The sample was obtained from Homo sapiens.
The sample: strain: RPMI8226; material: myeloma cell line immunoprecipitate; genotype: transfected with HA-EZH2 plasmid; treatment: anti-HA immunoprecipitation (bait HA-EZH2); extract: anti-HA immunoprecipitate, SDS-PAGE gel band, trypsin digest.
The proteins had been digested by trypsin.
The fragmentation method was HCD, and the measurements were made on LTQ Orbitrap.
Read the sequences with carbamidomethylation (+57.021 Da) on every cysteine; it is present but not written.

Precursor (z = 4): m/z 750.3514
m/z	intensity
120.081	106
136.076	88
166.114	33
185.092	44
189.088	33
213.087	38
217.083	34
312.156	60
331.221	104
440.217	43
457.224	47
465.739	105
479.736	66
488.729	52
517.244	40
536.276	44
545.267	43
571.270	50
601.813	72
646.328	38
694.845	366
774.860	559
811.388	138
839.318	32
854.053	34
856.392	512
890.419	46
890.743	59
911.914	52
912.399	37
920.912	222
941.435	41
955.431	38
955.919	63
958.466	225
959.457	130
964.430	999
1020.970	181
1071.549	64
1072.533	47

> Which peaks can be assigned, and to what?
964.430 [y16++]; 774.860 [y13++]; 856.392 [y14++]; 694.845 [y12++]; 958.466 [b8]; 920.912 [y15++]; 1020.970 [y17++]; 120.081 [immonium F]; 331.221 [y2]; 136.076 [immonium Y]; 601.813 [y10++]; 479.736 [b8++]; 1071.549 [b9]; 955.919 [y16-NH3++]; 312.156 [b3]; 488.729 [y8++]; 911.914 [y15-H2O++]; 536.276 [b9++]; 185.092 [a2]; 440.217 [b4]; 545.267 [y9++]; 941.435 [b8-NH3]; 955.431 [b16++]; 646.328 [y5]; 213.087 [b2]; 912.399 [y15-NH3++]; 217.083 [int. SE]; 189.088 [int. SE-CO]; 166.114 [y2++]

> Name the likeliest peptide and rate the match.
- DPVQKNEFISEYCGEIISQDEADRR, probability 0.99